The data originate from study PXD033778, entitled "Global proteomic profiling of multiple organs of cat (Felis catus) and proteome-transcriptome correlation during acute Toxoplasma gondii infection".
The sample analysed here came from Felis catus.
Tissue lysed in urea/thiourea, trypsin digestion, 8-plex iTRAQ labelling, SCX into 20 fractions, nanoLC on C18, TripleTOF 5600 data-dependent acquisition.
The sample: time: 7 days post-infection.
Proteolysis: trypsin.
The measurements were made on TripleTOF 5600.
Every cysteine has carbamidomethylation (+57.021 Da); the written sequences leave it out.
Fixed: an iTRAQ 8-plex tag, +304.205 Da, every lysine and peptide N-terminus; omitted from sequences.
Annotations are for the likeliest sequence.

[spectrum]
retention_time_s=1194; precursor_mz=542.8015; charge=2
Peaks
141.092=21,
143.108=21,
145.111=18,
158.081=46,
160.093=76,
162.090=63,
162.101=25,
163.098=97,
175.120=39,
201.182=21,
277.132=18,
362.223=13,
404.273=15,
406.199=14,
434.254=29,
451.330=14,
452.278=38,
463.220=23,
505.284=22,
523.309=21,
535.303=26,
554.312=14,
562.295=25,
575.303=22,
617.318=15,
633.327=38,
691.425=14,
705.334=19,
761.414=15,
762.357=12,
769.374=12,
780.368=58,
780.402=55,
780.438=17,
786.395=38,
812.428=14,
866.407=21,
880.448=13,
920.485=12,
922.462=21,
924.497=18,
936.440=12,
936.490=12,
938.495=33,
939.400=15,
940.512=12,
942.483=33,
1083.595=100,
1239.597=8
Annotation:
- 175.120: y1
- 406.199: y4
- 463.220: y5
- 562.295: y6
- 633.327: y7
- 452.278: b1
- 523.309: b2
Possible identities:
1. FAVGSGSR (strong, 90%)
Elemental formula: C40[13C]7H77N14[15N]O14
Share of listed intensity explained: 15%
Bonds covered: 5 of 7
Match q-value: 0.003
From protein: Actin-related protein 2/3 complex subunit (ARPC1B, A0ABI7WC40)
Species: Felis catus
Order taken from the database: S5-S7